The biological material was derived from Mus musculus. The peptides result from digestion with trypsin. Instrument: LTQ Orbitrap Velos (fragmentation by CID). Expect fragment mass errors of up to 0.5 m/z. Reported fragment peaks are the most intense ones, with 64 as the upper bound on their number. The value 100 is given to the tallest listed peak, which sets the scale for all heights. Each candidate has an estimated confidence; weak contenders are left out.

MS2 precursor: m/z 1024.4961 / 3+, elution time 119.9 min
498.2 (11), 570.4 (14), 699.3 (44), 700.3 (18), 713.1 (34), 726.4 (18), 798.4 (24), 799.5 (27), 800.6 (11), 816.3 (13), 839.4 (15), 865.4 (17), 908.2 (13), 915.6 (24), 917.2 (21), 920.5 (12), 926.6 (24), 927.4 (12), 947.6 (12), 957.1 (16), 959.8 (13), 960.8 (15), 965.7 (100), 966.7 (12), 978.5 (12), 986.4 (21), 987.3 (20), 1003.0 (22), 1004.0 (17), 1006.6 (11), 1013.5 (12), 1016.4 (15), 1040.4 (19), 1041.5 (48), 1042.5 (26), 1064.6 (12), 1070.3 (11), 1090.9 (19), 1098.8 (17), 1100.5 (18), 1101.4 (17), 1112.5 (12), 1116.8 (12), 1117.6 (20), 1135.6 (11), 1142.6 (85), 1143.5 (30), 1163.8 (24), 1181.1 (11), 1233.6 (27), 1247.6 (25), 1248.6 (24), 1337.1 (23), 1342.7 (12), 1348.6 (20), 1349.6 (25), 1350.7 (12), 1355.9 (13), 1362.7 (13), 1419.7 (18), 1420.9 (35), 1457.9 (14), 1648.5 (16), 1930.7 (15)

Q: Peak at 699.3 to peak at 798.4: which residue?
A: Gap: 99.1 | Match: valine (V) | Residue mass: 99.1

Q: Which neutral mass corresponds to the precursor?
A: In daltons, 3070.466, from (m/z − 1.00728) × 3.

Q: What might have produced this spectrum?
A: {"[TMT6plex]-GIAVEVQDTPNAC[Nethylmaleimide]ATFNFLC[Nethylmaleimide]HEGR": "firm, 99%"}

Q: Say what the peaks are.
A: y15++ at 965.7; b9 at 1142.6; b8 at 1041.5; b5 at 699.3; b22++ at 1420.9; b12++ at 713.1; b9 13C at 1143.5; b8 13C at 1042.5; y9 at 1247.6; y9 13C at 1248.6; b6 at 798.4; b7 at 926.6; y14++ at 917.2; y7 at 986.4; y10 at 1348.6; y5 at 726.4; b5 13C at 700.3; y8 at 1100.5; y11 at 1419.7; y16++ at 1016.4; y6 at 839.4; b4 at 570.4; y17-H2O++ at 1064.6; b7 13C at 927.4; y4 at 498.2

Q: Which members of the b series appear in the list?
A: b4, b5, b6, b7, b8, b9, b12 and b22.

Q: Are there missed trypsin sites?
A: There are none.

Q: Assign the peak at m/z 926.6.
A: At m/z 926.6 the ion is b7, which denotes the first 7 residues (GIAVEVQ), charge 1+.

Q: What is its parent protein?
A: NADH dehydrogenase [ubiquinone] 1 alpha subcomplex assembly factor 3 (Ndufaf3, Q9JKL4), residues 139 to 162.